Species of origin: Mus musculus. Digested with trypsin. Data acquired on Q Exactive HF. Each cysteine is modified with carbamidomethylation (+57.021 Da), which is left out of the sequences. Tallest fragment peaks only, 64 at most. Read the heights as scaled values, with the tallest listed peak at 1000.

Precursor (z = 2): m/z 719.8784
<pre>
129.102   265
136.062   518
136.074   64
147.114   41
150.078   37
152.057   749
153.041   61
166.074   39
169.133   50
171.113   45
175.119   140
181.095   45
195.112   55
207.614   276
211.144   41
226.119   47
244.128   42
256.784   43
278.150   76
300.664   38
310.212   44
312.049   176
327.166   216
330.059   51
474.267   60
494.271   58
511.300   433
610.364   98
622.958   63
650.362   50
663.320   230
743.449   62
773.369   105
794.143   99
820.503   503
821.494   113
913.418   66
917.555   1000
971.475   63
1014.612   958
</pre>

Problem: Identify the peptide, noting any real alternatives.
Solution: KDT[Phospho]PPPLVPPAAR, very strong, 99%

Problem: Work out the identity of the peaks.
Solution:
175.119: y1
511.300: y5
610.364: y6
820.503: y8
917.555: y9
1014.612: y10
244.128: b2
494.271: y5-NH3
226.119: b2-H2O
327.166: b3-H3PO4
195.112: int(PP)
211.144: int(PL)
310.212: int(PLV)